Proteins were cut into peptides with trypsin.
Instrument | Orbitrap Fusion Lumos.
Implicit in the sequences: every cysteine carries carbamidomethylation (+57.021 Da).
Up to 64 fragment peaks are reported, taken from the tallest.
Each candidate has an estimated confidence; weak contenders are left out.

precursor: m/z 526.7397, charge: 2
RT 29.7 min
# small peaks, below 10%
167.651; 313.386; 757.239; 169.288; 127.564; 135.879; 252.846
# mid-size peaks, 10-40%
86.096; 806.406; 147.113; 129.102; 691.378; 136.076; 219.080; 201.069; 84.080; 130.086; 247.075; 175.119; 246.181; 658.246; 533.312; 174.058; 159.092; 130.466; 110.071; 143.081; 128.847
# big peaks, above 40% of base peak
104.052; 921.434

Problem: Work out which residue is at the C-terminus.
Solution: That is lysine (K).

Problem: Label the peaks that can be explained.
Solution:
mz,ion
147.11,y1 +K
246.18,y2 +V
533.31,y4 +TW
691.38,y6 +GT
806.41,y7 +D
921.43,y8 +D
247.08,b2 +MD
129.10,y1-H2O
130.09,y1-NH3
219.08,a2
84.08,imm. K-NH3
104.05,imm. M
159.09,imm. W

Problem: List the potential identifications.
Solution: {"MDDGTTWVK": "99%"}

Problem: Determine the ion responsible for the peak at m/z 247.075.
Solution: The ion observed at m/z 247.075 is b2. It represents the first 2 residues (MD), charge 1+.

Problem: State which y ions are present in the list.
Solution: y1, y2, y4, y6, y7 and y8.

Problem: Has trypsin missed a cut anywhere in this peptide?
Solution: No site was missed.

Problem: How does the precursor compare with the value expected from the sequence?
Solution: Against the calculated m/z of 526.7395, the error is +0.4 ppm.